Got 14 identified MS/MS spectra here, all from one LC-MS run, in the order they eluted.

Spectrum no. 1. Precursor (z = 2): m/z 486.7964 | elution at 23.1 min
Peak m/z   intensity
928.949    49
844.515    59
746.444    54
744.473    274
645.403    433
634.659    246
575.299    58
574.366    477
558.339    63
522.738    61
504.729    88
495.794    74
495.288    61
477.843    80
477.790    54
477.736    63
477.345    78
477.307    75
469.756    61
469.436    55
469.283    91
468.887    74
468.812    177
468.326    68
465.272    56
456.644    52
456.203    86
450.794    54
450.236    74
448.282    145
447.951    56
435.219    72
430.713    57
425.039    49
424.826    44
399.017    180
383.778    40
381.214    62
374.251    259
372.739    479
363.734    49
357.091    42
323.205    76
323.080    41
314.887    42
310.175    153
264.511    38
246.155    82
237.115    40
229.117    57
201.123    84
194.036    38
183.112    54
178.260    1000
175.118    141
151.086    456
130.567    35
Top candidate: EVVASIKAR (secure)
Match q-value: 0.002 | Residues whose order the peaks leave open: E1-V2, S5-I6
Identified fragments: 175.118: y1 | 201.123: a2 | 229.117: b2 | 246.155: y2 | 310.175: b3-H2O | 323.205: y6^2 | 363.734: y7-H2O^2 | 372.739: y7^2 | 374.251: y3 | 381.214: b4-H2O | 477.790: prec-H2O^2 | 574.366: y5 | 645.403: y6 | 744.473: y7

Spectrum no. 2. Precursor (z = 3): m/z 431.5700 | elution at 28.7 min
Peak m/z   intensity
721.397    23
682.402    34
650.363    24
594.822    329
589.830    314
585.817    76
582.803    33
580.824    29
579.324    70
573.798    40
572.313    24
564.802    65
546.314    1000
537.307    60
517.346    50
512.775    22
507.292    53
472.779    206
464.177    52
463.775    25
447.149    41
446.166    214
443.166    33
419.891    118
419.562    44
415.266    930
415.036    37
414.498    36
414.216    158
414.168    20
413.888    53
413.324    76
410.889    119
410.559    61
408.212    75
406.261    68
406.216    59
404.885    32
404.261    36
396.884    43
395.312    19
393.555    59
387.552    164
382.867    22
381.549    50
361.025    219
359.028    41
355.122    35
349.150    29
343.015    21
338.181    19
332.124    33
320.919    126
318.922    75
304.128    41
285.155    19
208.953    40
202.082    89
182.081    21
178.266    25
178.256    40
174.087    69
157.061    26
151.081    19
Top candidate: NSFDPSKITRK (secure)
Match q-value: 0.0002 | Residues whose order the peaks leave open: P5-K7, T9-R10
Identified fragments: 174.087: a2 | 202.082: b2 | 332.124: b3-NH3 | 349.150: b3 | 393.555: y10^3 | 404.261: y3 | 406.261: y7-H2O^2 | 415.266: y7^2 | 446.166: b4-H2O | 447.149: b4-NH3 | 463.775: y8-H2O^2 | 464.177: b4 | 472.779: y8^2 | 517.346: y4 | 537.307: y9-H2O^2 | 546.314: y9^2 | 573.798: b10^2 | 580.824: y10-H2O^2 | 589.830: y10^2

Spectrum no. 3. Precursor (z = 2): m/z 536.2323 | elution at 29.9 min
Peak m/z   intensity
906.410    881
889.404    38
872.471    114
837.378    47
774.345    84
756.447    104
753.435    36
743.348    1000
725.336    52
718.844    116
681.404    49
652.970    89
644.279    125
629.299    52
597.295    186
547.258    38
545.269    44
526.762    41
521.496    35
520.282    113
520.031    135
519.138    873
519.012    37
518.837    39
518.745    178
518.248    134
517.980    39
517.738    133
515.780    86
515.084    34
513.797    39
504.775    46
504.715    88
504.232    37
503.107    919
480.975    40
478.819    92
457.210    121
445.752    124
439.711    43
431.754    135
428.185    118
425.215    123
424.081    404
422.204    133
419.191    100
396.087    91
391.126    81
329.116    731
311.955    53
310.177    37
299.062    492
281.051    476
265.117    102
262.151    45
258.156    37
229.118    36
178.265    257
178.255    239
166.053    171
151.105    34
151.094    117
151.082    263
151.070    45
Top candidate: FSHGSQVYM(+15.99) (probable)
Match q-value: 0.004 | Residues whose order the peaks leave open: F1-Q6
Identified fragments: 166.053: y1 | 265.117: y2-CH4SO | 329.116: y2 | 428.185: y3 | 504.232: prec-CH4SO^2 | 644.279: b6 | 725.336: b7-H2O | 743.348: b7 | 906.410: b8

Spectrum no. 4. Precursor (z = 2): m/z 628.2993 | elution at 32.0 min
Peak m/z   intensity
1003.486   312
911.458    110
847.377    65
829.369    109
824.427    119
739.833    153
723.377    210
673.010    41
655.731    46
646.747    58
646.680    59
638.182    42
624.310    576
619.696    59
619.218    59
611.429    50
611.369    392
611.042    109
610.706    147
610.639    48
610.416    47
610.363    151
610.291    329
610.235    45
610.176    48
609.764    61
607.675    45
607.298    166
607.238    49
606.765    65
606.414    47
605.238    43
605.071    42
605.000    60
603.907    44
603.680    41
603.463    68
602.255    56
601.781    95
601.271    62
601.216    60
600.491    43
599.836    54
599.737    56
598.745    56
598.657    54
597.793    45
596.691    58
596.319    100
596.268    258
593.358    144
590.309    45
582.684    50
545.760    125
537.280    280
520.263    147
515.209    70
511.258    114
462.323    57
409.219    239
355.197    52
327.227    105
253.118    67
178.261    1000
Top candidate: SEQSTVSGARSF (secure)
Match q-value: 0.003 | Residues whose order the peaks leave open: S1-E2, G8-A9
Identified fragments: 253.118: y2 | 409.219: y3 | 511.258: y10-H2O^2 | 515.209: b5-H2O | 520.263: y10^2 | 537.280: y5 | 545.760: b11^2 | 624.310: y6 | 723.377: y7 | 824.427: y8 | 829.369: b9-H2O | 847.377: b9 | 911.458: y9 | 1003.486: b10

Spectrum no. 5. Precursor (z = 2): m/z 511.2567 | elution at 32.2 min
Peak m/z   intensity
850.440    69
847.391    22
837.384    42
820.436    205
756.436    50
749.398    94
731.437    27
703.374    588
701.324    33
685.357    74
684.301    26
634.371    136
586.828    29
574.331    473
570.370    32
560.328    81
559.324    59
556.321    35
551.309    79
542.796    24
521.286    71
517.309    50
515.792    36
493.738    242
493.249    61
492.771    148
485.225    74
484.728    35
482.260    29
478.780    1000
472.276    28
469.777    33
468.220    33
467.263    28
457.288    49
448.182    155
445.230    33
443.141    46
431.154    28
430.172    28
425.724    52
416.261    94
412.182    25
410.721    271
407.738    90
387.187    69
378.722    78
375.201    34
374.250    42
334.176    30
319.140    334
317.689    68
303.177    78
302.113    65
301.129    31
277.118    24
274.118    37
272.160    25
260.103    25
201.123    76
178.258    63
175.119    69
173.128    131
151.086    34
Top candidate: NGFEGTIQR (secure)
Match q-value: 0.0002 | Residues whose order the peaks leave open: N1-G2
Identified fragments: 175.119: y1 | 301.129: b3-H2O | 302.113: b3-NH3 | 303.177: y2 | 319.140: b3 | 416.261: y3 | 425.724: y7^2 | 430.172: b4-H2O | 431.154: b4-NH3 | 445.230: y8-H2O^2 | 448.182: b4 | 517.309: y4 | 556.321: y5-H2O | 574.331: y5 | 685.357: y6-H2O | 701.324: b7-H2O | 703.374: y6 | 847.391: b8 | 850.440: y7
Apparently also in the isolation window: SLADIM(+15.99)AKR (2+), giving 201.123: b2 | 272.160: b3 | 374.250: y3 | 387.187: b4 | 521.286: y4 | 634.371: y5 | 749.398: y6 | 820.436: y7

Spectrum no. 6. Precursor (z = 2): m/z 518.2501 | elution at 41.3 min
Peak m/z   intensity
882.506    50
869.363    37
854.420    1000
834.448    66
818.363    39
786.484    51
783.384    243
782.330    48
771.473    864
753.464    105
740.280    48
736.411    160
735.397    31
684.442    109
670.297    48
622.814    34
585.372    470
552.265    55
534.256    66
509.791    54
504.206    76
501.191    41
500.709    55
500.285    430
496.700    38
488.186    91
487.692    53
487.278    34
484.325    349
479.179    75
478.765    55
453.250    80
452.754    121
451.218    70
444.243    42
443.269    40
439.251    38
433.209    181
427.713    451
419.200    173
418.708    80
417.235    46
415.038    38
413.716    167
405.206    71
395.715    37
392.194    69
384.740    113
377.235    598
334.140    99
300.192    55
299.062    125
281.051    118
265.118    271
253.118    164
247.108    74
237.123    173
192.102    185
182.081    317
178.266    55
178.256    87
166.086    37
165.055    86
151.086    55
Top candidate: AM(+15.99)SHLNLAY (probable)
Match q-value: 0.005 | Residues whose order the peaks leave open: A1-N6
Identified fragments: 182.081: y1 | 253.118: y2 | 392.194: b7^2 | 418.708: b8-H2O^2 | 419.200: b8-NH3^2 | 427.713: b8^2 | 670.297: b6 | 783.384: b7 | 854.420: b8
Apparently also in the isolation window: YTSVTPVLR (2+), giving 265.118: b2 | 451.218: b4 | 484.325: y4 | 552.265: b5 | 585.372: y5 | 684.442: y6 | 771.473: y7

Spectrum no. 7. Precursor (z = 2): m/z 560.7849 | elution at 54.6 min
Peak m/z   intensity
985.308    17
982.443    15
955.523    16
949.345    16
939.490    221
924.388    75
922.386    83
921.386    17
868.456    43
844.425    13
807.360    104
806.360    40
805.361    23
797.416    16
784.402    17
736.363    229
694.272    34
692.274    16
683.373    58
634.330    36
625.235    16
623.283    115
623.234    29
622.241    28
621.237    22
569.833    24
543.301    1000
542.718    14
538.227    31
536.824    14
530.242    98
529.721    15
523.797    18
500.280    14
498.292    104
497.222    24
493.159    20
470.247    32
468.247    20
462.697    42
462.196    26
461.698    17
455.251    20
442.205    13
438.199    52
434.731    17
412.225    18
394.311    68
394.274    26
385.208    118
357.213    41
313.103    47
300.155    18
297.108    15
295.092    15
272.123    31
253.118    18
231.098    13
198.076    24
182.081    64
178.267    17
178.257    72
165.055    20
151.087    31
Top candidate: AEAILGQNAAY (secure)
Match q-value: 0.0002 | Residues whose order the peaks leave open: A1-A3, G6-Q7
Identified fragments: 182.081: y1 | 253.118: y2 | 272.123: b3 | 357.213: a4 | 385.208: b4 | 438.199: y4 | 498.292: b5 | 623.283: y6 | 683.373: b7 | 736.363: y7 | 797.416: b8 | 868.456: b9 | 939.490: b10

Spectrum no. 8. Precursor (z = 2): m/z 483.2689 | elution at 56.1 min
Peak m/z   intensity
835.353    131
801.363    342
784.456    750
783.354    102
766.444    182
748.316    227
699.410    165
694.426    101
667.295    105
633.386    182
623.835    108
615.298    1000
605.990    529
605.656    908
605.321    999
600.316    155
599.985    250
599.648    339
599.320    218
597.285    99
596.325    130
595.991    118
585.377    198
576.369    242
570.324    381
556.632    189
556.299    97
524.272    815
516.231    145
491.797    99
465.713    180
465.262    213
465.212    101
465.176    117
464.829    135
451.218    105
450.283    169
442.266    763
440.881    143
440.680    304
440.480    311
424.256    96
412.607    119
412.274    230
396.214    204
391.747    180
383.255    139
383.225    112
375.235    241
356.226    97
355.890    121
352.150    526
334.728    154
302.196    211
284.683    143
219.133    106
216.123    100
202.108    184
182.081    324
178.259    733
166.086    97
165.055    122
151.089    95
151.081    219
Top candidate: IATGVQTLY (probable)
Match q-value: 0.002 | Residues whose order the peaks leave open: I1-V5, T7-L8
Identified fragments: 182.081: y1 | 396.214: y3 | 424.256: b5-H2O | 442.266: b5 | 524.272: y4 | 570.324: b6 | 766.444: b8-H2O | 784.456: b8
Apparently also in the isolation window: AEVDTVDAF (2+), giving 166.086: y1 | 352.150: y3 | 451.218: y4 | 516.231: b5 | 615.298: b6 | 667.295: y6 | 801.363: b8

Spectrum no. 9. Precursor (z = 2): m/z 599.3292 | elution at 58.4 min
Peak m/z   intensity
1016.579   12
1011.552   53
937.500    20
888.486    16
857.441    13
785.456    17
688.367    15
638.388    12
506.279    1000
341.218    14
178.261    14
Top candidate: IFAQEVSLKY (probable)
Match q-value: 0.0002 | Residues whose order the peaks leave open: I1-F2, A3-V6, S7-L8
Identified fragments: 688.367: b6 | 888.486: b8 | 937.500: y8 | 1016.579: b9
Apparently also in the isolation window: SVPEFPLSPPK (2+), giving 341.218: y3 | 638.388: y6 | 785.456: y7 | 857.441: b8 | 1011.552: y9

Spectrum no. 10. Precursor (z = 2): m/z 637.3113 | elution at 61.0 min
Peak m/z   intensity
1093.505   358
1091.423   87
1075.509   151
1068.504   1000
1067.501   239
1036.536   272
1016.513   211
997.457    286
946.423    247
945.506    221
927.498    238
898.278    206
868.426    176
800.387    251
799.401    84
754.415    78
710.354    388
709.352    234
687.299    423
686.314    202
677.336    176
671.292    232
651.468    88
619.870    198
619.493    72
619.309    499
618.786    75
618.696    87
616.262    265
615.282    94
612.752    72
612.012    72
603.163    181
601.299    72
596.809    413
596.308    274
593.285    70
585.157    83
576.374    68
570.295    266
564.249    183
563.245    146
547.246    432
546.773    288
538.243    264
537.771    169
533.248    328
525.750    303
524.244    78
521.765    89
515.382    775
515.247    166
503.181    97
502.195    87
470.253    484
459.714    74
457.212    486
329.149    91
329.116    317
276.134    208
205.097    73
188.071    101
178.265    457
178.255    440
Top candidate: QEFDLALKM(+15.99)Y (secure)
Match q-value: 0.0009 | Residues whose order the peaks leave open: Q1-E2, F3-D4, L5-A6
Identified fragments: 329.116: y2 | 457.212: y3 | 502.195: b4-H2O | 503.181: b4-NH3 | 537.771: b9-H2O^2 | 546.773: b9^2 | 570.295: y4 | 615.282: b5-H2O | 616.262: b5-NH3 | 686.314: b6-H2O | 687.299: b6-NH3 | 754.415: y6 | 799.401: b7-H2O | 800.387: b7-NH3 | 927.498: b8-H2O | 945.506: b8 | 1016.513: y8 | 1075.509: b9-NH3

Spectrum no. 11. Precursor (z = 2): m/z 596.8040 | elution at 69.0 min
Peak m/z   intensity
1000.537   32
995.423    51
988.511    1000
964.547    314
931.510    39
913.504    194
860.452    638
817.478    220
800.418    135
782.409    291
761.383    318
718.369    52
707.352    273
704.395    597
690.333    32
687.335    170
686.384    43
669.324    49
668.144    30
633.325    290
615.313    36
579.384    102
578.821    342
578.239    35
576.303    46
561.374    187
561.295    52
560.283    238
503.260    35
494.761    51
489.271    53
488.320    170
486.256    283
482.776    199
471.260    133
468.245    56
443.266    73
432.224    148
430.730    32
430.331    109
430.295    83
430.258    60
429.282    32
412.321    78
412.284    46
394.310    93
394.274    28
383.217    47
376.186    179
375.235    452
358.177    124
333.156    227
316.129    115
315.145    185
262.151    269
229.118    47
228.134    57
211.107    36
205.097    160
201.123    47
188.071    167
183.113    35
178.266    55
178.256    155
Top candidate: KDEIFQVQW (secure)
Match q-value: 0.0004 | Residues whose order the peaks leave open: K1-I4
Identified fragments: 205.097: y1 | 315.145: y2-H2O | 316.129: y2-NH3 | 333.156: y2 | 430.730: b7^2 | 432.224: y3 | 468.245: b4-H2O | 486.256: b4 | 494.761: b8^2 | 503.260: internal FQVQ | 560.283: y4 | 615.313: b5-H2O | 633.325: b5 | 707.352: y5 | 761.383: b6 | 860.452: b7 | 988.511: b8
Apparently also in the isolation window: EVFLDTIISR (2+), giving 229.118: b2 | 262.151: y2 | 375.235: y3 | 376.186: b3 | 488.320: y4 | 489.271: b4 | 704.395: y6 | 817.478: y7 | 931.510: b8 | 964.547: y8

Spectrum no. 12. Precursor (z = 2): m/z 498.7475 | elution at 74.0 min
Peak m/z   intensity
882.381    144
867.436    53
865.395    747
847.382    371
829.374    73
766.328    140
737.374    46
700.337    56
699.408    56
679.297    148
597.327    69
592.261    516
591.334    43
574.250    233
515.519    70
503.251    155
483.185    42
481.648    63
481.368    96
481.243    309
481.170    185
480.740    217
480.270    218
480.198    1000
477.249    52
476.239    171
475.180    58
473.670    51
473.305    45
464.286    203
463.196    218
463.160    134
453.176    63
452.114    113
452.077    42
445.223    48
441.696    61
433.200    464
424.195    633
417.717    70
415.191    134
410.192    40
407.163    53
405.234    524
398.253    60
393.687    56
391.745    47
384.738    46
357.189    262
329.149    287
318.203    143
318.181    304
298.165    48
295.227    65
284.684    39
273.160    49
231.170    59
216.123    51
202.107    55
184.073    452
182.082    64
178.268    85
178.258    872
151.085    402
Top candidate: EEFSVSSVL (secure)
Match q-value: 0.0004 | Residues whose order the peaks leave open: E1-F3, S4-V5
Identified fragments: 231.170: y2 | 318.203: y3 | 405.234: y4 | 475.180: b4-H2O | 574.250: b5-H2O | 591.334: y6 | 592.261: b5 | 679.297: b6 | 766.328: b7 | 847.382: b8-H2O | 865.395: b8

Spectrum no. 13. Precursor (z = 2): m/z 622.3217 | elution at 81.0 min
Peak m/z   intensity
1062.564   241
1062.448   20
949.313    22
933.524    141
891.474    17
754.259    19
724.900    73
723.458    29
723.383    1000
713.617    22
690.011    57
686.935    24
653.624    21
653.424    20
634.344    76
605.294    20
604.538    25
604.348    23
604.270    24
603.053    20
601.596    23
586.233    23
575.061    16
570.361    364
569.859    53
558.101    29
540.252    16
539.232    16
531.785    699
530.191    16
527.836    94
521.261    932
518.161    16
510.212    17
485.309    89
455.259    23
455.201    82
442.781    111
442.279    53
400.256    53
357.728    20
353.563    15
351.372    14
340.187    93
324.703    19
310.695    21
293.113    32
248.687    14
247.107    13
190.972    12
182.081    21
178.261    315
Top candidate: HFPDILPLEY (probable)
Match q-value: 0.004 | Residues whose order the peaks leave open: H1-I5, P7-L8
Identified fragments: 182.081: y1 | 293.113: y2-H2O | 340.187: internal PLE | 521.261: y4 | 531.785: b9^2 | 634.344: y5 | 723.383: b6 | 933.524: b8 | 1062.564: b9

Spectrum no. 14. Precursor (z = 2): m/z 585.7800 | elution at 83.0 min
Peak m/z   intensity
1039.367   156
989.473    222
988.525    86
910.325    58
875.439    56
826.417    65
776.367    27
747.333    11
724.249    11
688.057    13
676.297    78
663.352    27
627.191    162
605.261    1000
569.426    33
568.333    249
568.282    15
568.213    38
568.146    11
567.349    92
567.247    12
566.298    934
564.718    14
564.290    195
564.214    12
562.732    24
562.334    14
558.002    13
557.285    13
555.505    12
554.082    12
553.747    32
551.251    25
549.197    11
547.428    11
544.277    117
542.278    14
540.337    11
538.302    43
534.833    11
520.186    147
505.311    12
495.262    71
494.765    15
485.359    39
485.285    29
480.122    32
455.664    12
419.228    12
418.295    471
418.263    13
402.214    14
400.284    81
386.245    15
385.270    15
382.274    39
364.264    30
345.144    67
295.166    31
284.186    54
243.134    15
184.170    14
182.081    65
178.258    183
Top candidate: YLFAAPYYY (secure)
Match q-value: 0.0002 | Residues whose order the peaks leave open: Y1-F3
Identified fragments: 182.081: y1 | 345.144: y2 | 495.262: b4 | 538.302: a5 | 566.298: b5 | 605.261: y4 | 663.352: b6 | 676.297: y5 | 747.333: y6 | 826.417: b7 | 989.473: b8

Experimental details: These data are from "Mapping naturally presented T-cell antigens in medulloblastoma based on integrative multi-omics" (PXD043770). The sample was sourced from Homo sapiens. The sample: material: brain tumor tissue; clinical group: medulloblastoma; extract: HLA class I immunoprecipitation (W6/32). These are peptides measured without any protease digest. Measured on Orbitrap Fusion Lumos (CID).